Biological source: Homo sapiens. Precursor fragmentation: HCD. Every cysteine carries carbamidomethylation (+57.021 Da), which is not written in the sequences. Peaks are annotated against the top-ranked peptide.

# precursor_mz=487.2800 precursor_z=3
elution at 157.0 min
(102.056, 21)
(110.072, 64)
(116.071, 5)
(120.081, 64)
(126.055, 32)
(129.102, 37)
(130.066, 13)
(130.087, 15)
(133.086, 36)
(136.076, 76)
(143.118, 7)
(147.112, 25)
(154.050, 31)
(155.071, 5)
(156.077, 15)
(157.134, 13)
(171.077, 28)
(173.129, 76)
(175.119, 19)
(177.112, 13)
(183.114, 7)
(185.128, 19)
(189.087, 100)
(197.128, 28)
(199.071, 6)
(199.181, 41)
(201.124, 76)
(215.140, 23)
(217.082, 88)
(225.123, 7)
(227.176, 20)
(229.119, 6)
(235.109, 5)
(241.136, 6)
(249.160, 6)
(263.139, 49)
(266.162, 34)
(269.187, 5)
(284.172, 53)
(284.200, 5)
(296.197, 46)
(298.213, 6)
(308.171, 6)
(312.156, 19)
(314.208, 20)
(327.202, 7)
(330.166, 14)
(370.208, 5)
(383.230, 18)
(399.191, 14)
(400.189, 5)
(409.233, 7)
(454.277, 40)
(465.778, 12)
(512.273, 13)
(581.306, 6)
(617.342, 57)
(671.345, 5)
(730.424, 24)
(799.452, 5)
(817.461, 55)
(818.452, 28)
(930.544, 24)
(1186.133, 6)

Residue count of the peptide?
Peptide length = 13 residues.

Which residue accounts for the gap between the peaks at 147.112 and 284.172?
The match is histidine (H): gap 137.060, residue mass 137.059.

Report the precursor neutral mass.
Taking the proton mass 1.00728 off the m/z and then multiplying by 3 gives 1458.818 Da.

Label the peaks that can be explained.
102.056 = imm E | 110.072 = imm H | 129.102 = y1-H2O | 130.087 = y1-NH3 | 136.076 = imm Y | 147.112 = y1 | 173.129 = LS-CO internal | 183.114 = LS-H2O internal | 189.087 = a2 | 199.071 = b2-H2O | 199.181 = LL-CO internal | 201.124 = LS internal | 217.082 = b2 | 227.176 = LL internal | 266.162 = y2-H2O | 284.172 = y2 | 296.197 = LSL-H2O internal | 308.171 = GIH internal | 312.156 = b3-H2O | 314.208 = LSL internal | 330.166 = b3 | 399.191 = b4-H2O | 409.233 = y7²⁺ | 454.277 = y4 | 465.778 = y8²⁺ | 512.273 = b5-H2O | 617.342 = y5 | 730.424 = y6 | 799.452 = y7-H2O | 817.461 = y7 | 930.544 = y8

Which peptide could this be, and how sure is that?
SELSLLSLYGIHK - very strong

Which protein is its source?
Prostatic acid phosphatase (ACP3, P15309), residues 239 to 251.